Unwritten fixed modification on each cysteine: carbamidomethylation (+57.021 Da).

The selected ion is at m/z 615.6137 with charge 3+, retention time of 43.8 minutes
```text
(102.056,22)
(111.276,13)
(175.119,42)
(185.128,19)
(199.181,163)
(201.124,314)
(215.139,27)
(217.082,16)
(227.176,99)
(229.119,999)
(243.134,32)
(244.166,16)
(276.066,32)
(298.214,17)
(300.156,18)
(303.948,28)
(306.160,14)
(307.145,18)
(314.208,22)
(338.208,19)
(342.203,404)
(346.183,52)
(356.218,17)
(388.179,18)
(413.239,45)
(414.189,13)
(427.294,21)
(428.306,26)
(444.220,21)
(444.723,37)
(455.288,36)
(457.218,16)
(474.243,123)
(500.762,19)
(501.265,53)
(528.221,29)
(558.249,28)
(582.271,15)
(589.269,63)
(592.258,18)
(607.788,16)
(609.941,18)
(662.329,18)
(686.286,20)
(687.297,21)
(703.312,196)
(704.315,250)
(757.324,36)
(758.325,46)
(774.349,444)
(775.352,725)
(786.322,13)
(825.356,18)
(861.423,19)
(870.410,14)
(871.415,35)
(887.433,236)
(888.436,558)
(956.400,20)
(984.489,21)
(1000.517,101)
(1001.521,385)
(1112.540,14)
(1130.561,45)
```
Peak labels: y(1)+ at 175.119; y(2)+ at 306.160; y(5)+ at 662.329; y(7)+ at 861.423; y(10)++ at 607.788; b(9)++ at 528.221; b(10)++ at 592.258; a(2)+ at 217.082; parent-NH3+++ at 609.941; immonium E at 102.056
Top candidate: DEETRSHEAQVQEMR [uncertain]

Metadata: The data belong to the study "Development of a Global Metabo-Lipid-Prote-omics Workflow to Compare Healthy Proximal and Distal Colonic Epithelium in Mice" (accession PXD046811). The specimen is from Mus musculus. Sample details: genotype: wild type; health: healthy. The proteins underwent trypsin digestion. The peptide ions were fragmented by HCD; the mass spectrometer was Q Exactive HF-X.